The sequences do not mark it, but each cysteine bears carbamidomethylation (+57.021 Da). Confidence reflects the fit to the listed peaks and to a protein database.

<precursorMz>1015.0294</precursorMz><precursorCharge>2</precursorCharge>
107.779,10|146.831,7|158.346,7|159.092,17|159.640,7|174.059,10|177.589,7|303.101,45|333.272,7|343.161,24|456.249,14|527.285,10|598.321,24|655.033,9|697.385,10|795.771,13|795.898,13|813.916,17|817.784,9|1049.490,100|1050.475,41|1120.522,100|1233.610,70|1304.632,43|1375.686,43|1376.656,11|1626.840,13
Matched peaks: {"1049.490": "y8", "1120.522": "y9", "1233.610": "y10", "1304.632": "y11", "1375.686": "y12", "1626.840": "b16", "343.161": "int. PSSA", "456.249": "int. PSSAI", "527.285": "int. PSSAIA", "159.092": "W immonium"}
Candidate: VVPSSAIAAIAPWAEYMPR
Confidence in the match: 0.90
Modified residues: none; Formula: C94H145N23O25S; Monoisotopic mass: 2028.0503 Da; Mass error: -3.0 ppm; Bonds covered: 6 of 18; From protein: Dipeptidyl-peptidase 8-like serine peptidase (Tb10.6k15.3800, Q38AR6); Species: Trypanosoma brucei; Order not shown by the fragments: V1-I7, P12-Y16, M17-R19

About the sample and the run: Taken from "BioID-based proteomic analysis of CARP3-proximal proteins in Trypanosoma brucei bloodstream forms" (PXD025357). The sample was taken from Trypanosoma brucei. Sample conditions: material: cells; time: bloodstream form. The peptides result from digestion with trypsin. For these measurements the instrument was Q Exactive. Multiply charged fragments may be listed at their singly charged m/z, since the data were charge-deconvoluted.